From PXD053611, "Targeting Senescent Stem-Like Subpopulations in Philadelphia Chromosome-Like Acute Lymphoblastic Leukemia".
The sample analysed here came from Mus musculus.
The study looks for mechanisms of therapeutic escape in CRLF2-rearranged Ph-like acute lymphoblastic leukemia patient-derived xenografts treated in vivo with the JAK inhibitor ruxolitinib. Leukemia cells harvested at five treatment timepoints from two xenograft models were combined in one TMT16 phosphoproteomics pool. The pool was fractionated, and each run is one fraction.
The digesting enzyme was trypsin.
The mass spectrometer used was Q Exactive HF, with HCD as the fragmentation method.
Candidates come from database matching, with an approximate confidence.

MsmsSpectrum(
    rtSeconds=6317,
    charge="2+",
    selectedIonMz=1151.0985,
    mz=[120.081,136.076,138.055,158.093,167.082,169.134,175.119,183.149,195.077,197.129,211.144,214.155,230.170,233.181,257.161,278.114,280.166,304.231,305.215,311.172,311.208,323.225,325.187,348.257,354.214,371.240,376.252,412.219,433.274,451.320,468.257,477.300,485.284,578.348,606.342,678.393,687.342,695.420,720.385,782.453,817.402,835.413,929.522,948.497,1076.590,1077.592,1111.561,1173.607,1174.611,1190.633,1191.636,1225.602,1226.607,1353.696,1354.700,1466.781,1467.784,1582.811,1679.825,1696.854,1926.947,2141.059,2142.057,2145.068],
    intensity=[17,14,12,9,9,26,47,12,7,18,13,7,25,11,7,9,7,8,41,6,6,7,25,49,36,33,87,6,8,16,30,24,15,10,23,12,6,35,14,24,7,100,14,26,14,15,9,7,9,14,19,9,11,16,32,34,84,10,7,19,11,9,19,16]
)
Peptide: (+304.21)-ATENDIYNFFSPLNPVR - 0.99
Chemical formula: C99[13C]7H158N24[15N]2O31 | Monoisotopic mass: 2300.1762 Da | Mass error: +2.7 ppm | Intensity explained: 74% | Bonds covered: 14 of 16
Assignments: 120.081 = imm F, 136.076 = imm Y, 158.093 = y1-NH3, 169.134 = int(PV-CO), 175.119 = y1, 183.149 = int(PL-CO), 197.129 = int(PV), 211.144 = int(PL), 257.161 = y2-NH3, 278.114 = int(YN), 305.215 = intact tag, 311.172 = int(NPV), 325.187 = int(PLN), 348.257 = a1, 354.214 = y3-NH3, 371.240 = y3, 376.252 = b1, 412.219 = int(SPLN), 468.257 = y4-NH3, 477.300 = b2, 485.284 = y4, 578.348 = a3, 606.342 = b3, 678.393 = y6-NH3, 695.420 = y6, 720.385 = b4, 782.453 = y7, 817.402 = b5-H2O, 835.413 = b5, 929.522 = y8, 948.497 = b6, 1076.590 = y9, 1077.592 = y9 isotope, 1111.561 = b7, 1173.607 = y10-NH3, 1174.611 = y10-NH3 isotope, 1190.633 = y10, 1191.636 = y10 isotope, 1225.602 = b8, 1226.607 = b8 isotope, 1353.696 = y11, 1466.781 = y12